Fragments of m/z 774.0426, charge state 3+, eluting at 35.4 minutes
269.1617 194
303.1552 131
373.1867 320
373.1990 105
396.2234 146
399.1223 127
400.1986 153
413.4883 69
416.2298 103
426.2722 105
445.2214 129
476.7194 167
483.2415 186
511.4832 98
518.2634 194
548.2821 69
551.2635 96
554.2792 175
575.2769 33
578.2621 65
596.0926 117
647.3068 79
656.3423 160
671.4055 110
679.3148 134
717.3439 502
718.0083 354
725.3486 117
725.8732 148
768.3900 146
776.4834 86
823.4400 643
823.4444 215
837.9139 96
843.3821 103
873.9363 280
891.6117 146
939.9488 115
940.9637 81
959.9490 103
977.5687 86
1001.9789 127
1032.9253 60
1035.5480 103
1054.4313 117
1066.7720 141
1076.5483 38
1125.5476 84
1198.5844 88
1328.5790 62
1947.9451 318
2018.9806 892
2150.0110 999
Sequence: AVMAAMAEPHIYPDPHSDVLR
Assignment confidence: 90%
PTMs: none
Theoretical neutral mass: 2319.1140 Da
Precursor mass error: -3.5 ppm
Intensity explained: 45%
Backbone bonds with an ion: 9 of 20
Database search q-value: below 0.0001
Species: Caulobacter vibrioides
Observed mass: 2319.106 Da
Specificity: one end was not made by the enzyme
Annotation: y19 (2150.0110), y18 (2018.9806), y7 (823.4400), y19^3+ (717.3439), b4 (373.1867), y17 (1947.9451), y9^2+ (518.2634), y11^2+ (656.3423), y14^2+ (837.9139), y10 (1198.5844), b6 (575.2769)

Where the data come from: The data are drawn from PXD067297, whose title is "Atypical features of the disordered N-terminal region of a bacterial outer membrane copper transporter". In terms of species, the sample is from Caulobacter vibrioides NA1000. Experimental condition: strain: NA1000; medium: PYE. Proteolysis: trypsin. The spectra were recorded on timsTOF Pro.